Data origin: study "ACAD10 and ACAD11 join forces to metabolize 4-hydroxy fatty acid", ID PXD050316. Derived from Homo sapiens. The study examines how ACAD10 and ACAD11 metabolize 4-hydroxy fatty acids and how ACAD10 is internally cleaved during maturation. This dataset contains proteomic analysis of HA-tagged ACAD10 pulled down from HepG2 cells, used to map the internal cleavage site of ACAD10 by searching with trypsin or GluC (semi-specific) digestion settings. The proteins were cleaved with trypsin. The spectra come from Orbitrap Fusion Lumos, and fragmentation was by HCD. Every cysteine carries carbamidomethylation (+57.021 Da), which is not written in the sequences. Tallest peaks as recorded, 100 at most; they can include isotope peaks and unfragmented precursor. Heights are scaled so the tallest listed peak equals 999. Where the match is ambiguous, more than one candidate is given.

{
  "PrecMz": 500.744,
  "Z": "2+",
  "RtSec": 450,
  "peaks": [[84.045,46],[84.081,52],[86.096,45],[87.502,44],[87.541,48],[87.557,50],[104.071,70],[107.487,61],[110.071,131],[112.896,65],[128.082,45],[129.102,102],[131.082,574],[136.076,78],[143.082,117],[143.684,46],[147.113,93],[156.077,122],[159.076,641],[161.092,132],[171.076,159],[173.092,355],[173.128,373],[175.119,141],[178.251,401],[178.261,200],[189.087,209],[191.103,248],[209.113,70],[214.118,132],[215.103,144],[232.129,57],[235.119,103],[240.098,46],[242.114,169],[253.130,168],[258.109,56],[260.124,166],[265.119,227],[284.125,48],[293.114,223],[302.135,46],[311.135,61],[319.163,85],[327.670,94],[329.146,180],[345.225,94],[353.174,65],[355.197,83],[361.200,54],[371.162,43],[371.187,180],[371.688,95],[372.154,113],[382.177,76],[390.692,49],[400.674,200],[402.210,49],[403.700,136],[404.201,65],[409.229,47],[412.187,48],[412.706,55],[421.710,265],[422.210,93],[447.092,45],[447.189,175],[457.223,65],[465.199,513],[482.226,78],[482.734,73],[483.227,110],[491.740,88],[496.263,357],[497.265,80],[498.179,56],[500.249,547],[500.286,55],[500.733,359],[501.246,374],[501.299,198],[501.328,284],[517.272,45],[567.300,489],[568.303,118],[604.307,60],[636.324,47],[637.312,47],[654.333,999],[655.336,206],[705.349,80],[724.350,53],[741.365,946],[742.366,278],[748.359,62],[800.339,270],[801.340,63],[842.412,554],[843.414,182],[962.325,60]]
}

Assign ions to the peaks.
156.077: y1 +H, 253.130: y2 +P, 409.229: y3 +R, 496.263: y4 +S, 567.300: y5 +A, 654.333: y6 +S, 327.670: y6^2, 741.365: y7 +S, 371.187: y7^2, 842.412: y8 +T, 421.710: y8^2, 159.076: b2 +SA, 260.124: b3 +T, 748.359: b8, 235.119: y2-H2O, 636.324: y6-H2O, 637.312: y6-NH3, 412.706: y8-H2O^2, 242.114: b3-H2O, 329.146: b4-H2O, 131.082: a2, 232.129: a3, 491.740: precursor-H2O^2, 161.092: internal TS-CO, 171.076: internal TS-H2O, 173.092: internal AT, 189.087: internal TS, 402.210: internal SASR, 110.071: imm(H), 371.688: y7^2 13C, 422.210: y8^2 13C, 497.265: y4 13C, 568.303: y5 13C, 655.336: y6 13C, 742.366: y7 13C, 843.414: y8 13C

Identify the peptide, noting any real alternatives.
SATSSASRPH (high)

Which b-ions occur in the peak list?
b2, b3 and b8.

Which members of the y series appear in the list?
y1, y2, y3, y4, y5, y6, y7 and y8.